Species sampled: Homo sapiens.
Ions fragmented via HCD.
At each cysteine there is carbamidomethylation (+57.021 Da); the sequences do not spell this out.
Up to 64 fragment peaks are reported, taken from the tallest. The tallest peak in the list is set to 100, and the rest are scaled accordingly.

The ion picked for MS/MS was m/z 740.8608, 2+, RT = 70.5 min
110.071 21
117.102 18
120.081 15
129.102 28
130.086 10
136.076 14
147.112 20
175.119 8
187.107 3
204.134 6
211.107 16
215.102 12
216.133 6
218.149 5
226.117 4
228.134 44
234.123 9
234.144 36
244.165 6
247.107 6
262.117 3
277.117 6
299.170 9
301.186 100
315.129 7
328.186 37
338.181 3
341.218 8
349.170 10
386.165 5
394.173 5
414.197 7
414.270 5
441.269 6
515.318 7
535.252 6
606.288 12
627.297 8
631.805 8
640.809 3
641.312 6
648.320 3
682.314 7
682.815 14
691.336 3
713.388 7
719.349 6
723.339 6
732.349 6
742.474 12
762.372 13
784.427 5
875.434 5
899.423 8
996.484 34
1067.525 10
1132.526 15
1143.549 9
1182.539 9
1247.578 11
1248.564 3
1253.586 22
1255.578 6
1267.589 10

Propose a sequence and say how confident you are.
  VQADAPHGVAWDSK | very strong, 99%

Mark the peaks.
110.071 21 immonium H
117.102 18 ?
120.081 15 ?
129.102 28 y1-H2O
130.086 10 y1-NH3
136.076 14 ?
147.112 20 y1
175.119 8 ?
187.107 3 ?
204.134 6 ?
211.107 16 b2-NH3
215.102 12 ?
216.133 6 y2-H2O
218.149 5 ?
226.117 4 ?
228.134 44 b2
234.123 9 ?
234.144 36 y2
244.165 6 ?
247.107 6 ?
262.117 3 ?
277.117 6 ?
299.170 9 b3
301.186 100 ?
315.129 7 internal-QAD
328.186 37 ?
338.181 3 ?
341.218 8 ?
349.170 10 y3
386.165 5 internal-QADA
394.173 5 ?
414.197 7 b4
414.270 5 ?
441.269 6 ?
515.318 7 ?
535.252 6 y4
606.288 12 y5
627.297 8 y12 2+
631.805 8 ?
640.809 3 ?
641.312 6 ?
648.320 3 internal-PHGVAW
682.314 7 ?
682.815 14 y13-NH3 2+
691.336 3 ?
713.388 7 ?
719.349 6 b7
723.339 6 ?
732.349 6 precursor-NH3 2+
742.474 12 ?
762.372 13 y7
784.427 5 ?
875.434 5 b9
899.423 8 ?
996.484 34 y9
1067.525 10 y10
1132.526 15 ?
1143.549 9 ?
1182.539 9 y11
1247.578 11 b12
1248.564 3 ?
1253.586 22 y12
1255.578 6 ?
1267.589 10 ?

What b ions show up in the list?
b2, b3, b4, b7, b9 and b12.

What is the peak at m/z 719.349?
At m/z 719.349 the ion is b7, which denotes the first 7 residues (VQADAPH), charge 1+.

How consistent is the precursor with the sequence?
Expected m/z 740.8626; deviation -2.4 ppm.